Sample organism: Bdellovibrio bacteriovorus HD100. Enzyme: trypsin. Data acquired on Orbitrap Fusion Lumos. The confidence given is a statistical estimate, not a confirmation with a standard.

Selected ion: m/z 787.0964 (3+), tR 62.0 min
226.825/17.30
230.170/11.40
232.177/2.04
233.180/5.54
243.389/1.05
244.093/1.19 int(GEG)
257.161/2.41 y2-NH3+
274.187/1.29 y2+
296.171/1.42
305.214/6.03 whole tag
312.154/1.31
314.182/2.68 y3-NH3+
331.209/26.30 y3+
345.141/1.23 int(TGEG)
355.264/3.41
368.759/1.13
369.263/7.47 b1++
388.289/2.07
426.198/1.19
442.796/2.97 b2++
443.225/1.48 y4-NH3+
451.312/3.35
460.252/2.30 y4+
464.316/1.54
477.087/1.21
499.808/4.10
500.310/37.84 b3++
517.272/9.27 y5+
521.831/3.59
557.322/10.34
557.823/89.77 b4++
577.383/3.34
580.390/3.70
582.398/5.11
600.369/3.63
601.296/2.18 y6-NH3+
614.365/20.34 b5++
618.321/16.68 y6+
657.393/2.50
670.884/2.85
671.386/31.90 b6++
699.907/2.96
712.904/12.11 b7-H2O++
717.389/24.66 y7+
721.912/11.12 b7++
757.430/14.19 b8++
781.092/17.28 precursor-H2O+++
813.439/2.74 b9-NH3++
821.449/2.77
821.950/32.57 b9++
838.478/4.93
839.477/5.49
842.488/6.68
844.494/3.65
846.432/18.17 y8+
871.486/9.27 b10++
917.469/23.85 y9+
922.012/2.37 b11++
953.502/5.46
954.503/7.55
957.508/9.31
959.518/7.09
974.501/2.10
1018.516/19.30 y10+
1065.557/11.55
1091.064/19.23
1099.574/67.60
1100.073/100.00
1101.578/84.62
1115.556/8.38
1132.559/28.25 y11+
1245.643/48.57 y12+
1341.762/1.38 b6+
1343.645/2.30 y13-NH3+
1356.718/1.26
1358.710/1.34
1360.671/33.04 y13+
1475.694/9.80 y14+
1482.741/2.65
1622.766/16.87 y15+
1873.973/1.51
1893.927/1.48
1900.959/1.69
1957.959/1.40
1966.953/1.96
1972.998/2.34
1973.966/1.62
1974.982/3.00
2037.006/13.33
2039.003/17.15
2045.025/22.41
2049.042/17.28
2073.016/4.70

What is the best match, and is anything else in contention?
[+304.2071]-K[+304.2071]FDDINTAEVTGEGVR (prob. 0.99)